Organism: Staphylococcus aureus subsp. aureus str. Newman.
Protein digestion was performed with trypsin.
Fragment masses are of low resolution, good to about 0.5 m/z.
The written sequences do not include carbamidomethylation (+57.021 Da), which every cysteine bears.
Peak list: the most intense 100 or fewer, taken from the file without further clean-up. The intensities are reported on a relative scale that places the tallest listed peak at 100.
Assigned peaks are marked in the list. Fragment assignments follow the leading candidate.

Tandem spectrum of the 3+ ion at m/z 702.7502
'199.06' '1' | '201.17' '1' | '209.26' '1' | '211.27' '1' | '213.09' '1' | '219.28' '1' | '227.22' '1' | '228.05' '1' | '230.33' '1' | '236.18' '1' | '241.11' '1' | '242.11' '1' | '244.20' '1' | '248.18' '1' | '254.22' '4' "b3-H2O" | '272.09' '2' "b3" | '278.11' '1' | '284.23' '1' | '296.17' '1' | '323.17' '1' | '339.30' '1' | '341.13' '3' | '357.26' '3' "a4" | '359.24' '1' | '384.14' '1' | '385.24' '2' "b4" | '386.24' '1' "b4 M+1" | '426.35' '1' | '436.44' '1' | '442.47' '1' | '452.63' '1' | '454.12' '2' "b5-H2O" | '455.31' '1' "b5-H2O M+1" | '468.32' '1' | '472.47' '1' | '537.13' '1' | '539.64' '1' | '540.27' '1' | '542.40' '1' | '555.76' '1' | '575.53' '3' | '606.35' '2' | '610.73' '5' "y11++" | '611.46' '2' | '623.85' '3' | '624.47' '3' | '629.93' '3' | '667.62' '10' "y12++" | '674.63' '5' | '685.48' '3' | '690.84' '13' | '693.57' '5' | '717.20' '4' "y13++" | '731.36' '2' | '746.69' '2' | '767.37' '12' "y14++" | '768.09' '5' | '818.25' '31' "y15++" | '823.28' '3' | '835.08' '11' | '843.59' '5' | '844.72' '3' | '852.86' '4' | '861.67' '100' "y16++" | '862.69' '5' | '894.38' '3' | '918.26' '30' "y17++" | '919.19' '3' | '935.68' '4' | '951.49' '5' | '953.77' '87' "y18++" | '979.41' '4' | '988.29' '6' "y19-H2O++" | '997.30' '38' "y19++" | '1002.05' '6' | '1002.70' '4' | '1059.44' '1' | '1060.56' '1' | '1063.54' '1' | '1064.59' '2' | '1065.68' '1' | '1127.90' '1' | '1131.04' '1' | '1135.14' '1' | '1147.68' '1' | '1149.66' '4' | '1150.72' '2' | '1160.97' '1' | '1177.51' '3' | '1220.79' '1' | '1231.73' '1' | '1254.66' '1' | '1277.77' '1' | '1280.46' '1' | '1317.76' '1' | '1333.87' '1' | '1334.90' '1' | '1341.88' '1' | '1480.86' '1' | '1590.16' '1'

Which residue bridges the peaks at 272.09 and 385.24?
Observed 113.15, residue mass 113.08, matched to leucine or isoleucine (L/I).

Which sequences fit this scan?
* ISALSTTVLAPLGIYSDK(+8.01)IK(+8.01)	firm, 99%

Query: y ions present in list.
y11, y12, y13, y14, y15, y16, y17, y18 and y19.